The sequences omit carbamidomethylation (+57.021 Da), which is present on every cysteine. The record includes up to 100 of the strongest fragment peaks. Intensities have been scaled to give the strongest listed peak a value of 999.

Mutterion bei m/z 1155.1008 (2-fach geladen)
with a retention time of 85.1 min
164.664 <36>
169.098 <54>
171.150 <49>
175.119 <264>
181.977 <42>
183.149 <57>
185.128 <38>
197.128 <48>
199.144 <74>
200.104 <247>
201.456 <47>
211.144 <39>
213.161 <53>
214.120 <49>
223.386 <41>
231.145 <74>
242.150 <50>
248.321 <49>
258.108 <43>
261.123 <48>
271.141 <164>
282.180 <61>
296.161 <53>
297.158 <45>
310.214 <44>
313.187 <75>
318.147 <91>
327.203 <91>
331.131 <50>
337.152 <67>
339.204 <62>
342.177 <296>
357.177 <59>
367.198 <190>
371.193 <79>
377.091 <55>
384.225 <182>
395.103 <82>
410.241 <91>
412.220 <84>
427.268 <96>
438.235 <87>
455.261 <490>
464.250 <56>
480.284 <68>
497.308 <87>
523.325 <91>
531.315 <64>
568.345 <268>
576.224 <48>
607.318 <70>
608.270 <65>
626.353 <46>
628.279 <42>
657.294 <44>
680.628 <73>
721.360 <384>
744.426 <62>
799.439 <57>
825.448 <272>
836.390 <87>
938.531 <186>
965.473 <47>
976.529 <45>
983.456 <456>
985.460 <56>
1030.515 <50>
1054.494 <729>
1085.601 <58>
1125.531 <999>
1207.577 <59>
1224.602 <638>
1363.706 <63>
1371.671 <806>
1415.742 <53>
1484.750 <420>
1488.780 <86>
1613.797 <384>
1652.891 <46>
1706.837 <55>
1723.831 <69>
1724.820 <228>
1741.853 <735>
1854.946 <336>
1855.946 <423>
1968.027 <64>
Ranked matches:
- AAAQLIQELFVAAFDNEW[Trp->Kynurenin]LR (85%)
- anything else (15%)
Modified residues: oxidation to kynurenine on W18 | Error: +0.8 ppm | Cleavages seen: 15 of 19 | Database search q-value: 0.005 | Measured neutral mass: 2308.187 Da
Peak identities:
- 175.12: y1
- 200.10: internal AQ
- 214.12: b3
- 242.15: internal QL
- 258.11: internal QE
- 271.14: internal AAQ
- 313.19: internal AQL
- 342.18: b4
- 371.19: internal IQE
- 384.23: internal AAQL
- 427.27: a5
- 438.24: b5-NH3
- 455.26: b5
- 568.35: b6
- 607.32: y4
- 721.36: y5
- 825.45: b8
- 836.39: y6
- 938.53: b9
- 983.46: y7
- 1054.49: y8
- 1085.60: b10
- 1125.53: y9
- 1207.58: y10-NH3
- 1224.60: y10
- 1371.67: y11
- 1484.75: y12
- 1613.80: y13
- 1723.83: y14-H2O
- 1724.82: y14-NH3
- 1741.85: y14
- 1854.95: y15
- 1855.95: y15 isotope
- 1968.03: y16

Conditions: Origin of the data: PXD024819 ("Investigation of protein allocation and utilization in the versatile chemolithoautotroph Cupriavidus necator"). The sample material stems from Cupriavidus necator H16. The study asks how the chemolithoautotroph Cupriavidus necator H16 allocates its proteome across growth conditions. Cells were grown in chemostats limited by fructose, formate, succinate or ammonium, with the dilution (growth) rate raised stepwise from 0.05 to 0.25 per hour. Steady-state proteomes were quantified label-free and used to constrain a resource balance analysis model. Proteolysis was carried out with trypsin. Instrument: Q Exactive HF (fragmentation by HCD).